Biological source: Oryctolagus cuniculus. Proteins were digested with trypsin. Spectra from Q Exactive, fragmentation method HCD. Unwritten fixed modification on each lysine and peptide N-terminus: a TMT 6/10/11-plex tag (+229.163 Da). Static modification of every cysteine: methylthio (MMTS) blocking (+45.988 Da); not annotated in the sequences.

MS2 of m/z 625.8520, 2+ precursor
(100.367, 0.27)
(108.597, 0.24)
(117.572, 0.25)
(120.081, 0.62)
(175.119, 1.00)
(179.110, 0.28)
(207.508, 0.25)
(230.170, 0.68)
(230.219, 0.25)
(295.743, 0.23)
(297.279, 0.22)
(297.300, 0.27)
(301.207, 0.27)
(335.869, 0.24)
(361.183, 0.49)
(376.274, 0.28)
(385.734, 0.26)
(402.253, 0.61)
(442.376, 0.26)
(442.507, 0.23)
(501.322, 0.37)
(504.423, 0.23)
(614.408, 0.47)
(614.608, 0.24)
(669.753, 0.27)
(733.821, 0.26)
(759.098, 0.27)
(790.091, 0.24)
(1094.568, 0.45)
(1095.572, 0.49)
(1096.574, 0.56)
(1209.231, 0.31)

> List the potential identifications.
ATVLFEGER
Match confidence: 99%

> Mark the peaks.
m/z 120.081: F immonium
m/z 175.119: y1
m/z 230.170: intact tag
m/z 301.207: b1
m/z 361.183: y3
m/z 402.253: b2
m/z 501.322: b3
m/z 614.408: b4